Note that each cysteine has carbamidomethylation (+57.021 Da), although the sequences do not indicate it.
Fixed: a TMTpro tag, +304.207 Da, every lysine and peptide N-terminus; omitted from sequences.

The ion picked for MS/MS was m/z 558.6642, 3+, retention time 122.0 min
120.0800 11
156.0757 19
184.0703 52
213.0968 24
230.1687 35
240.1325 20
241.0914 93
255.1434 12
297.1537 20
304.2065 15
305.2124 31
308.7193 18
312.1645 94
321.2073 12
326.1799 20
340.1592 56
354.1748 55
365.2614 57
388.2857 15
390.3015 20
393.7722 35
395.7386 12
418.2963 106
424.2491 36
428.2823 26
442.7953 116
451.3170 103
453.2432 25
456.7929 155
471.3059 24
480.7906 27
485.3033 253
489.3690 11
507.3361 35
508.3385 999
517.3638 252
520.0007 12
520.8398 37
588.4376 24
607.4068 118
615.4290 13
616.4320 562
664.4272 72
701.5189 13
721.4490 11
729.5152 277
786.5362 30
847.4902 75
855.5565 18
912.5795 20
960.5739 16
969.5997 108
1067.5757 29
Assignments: y3(2+) 304.21; intact tag 305.21; a1 390.30; y6-H3PO4(2+) 395.74; b1 418.30; y7-H3PO4(2+) 424.25; y1 451.32; y8-H3PO4(2+) 480.79; a2 489.37; y2 508.34; b2 517.36; a3 588.44; y3 607.41; b3 616.43; y4 664.43; a4 701.52; y5 721.45; b4 729.52; b5 786.54; y7-H3PO4 847.49; b6-H3PO4 855.56; b7-H3PO4 912.58; y8-H3PO4 960.57; b8-H3PO4 969.60; b8 1067.58
Rank 1: LVVLGS(ph)GGVGK (confidence 0.85) or LVVIGS(ph)GGVGK (confidence 0.10)
I/L variants: identical fragment masses.
Elemental formula: C60[13C]14H131N14[15N]4O22P
Theoretical neutral mass: 1672.9774 Da
Precursor error: -4.0 ppm
Backbone bonds with an ion: 10 of 10
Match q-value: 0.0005
Precursor neutral mass: 1672.971 Da
Order taken from the database: none

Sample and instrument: The sample: fraction: 1. The sample was digested using trypsin. Note that fragmentation was by HCD.